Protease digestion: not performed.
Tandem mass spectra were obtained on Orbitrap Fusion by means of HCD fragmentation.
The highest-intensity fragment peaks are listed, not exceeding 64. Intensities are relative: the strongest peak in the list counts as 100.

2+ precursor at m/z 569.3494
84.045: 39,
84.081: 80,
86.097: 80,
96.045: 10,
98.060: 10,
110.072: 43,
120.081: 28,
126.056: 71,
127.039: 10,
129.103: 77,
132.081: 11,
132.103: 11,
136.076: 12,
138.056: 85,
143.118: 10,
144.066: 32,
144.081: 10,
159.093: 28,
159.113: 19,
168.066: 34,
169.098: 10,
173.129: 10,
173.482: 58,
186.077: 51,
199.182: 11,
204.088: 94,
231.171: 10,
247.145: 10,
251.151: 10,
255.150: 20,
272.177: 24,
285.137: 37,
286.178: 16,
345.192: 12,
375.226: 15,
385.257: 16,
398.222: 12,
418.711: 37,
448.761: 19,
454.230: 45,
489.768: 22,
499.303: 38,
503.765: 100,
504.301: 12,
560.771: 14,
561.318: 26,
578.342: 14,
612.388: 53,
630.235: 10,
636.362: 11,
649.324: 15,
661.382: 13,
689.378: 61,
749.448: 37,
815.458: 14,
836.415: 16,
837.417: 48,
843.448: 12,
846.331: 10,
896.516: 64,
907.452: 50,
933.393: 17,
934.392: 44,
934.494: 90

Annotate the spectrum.
132.10 y1 | 385.26 y3 | 499.30 y4 | 612.39 y5 | 749.45 y6 | 375.23 y6^2 | 896.52 y7 | 448.76 y7^2 | 255.15 b4-NH3^2 | 398.22 internal IFH | 84.08 immonium K-NH3 | 86.10 immonium L/I | 110.07 immonium H | 120.08 immonium F

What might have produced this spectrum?
KIFHINPRL
Assignment confidence: very strong
Runners-up: nothing close
Probably co-isolated: RIYAGQM(ox)AVL, charge 2, m/z 569.31; its peaks: 231.17 y2 | 561.32 b5 | 689.38 b6 | 836.42 b7 | 907.45 b8